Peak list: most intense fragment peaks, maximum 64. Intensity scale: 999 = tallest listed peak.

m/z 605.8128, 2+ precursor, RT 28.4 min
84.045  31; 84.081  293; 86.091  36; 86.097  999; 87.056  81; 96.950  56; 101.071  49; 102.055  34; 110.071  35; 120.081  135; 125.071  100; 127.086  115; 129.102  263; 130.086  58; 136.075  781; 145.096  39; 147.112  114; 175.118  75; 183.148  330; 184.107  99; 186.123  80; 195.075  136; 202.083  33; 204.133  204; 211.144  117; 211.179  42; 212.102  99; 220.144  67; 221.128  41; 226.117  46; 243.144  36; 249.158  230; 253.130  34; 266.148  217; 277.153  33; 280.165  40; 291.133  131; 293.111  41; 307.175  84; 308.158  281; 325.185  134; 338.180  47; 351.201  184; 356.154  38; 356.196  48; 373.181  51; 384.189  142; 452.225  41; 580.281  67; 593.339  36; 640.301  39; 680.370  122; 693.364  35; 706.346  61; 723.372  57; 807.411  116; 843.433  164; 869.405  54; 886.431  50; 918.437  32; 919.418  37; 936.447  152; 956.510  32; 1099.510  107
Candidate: NPIYSNK(+43.01)FGK
Probability: 75%
Alternative assignments: something else, probability 25%
Matched peaks:
- imm L/I, 86.097
- imm Y, 136.075
- internal PI-28, 183.148
- imm K-17, 84.081
- b(3)-17, 308.158
- y(1)-18, 129.102
- internal IY-28, 249.158
- y(2), 204.133
- y(3), 351.201
- b(2)-17, 195.075
- imm F, 120.081
- b(3), 325.185
- internal PI, 211.144
- y(1), 147.112
- a(2), 184.107
- b(2), 212.102
- b(3)-18, 307.175
- a(1), 87.056
- y(2)-18, 186.123
- y(6)-17, 706.346
- y(1)-17, 130.086
- y(6), 723.372
- y(7)-17, 869.405
- internal SNK(+43.01), 373.181
- y(7), 886.431
- internal SN, 202.083
- internal IY, 277.153

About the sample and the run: The proteins had been digested by trypsin. Peptide fragmentation: HCD.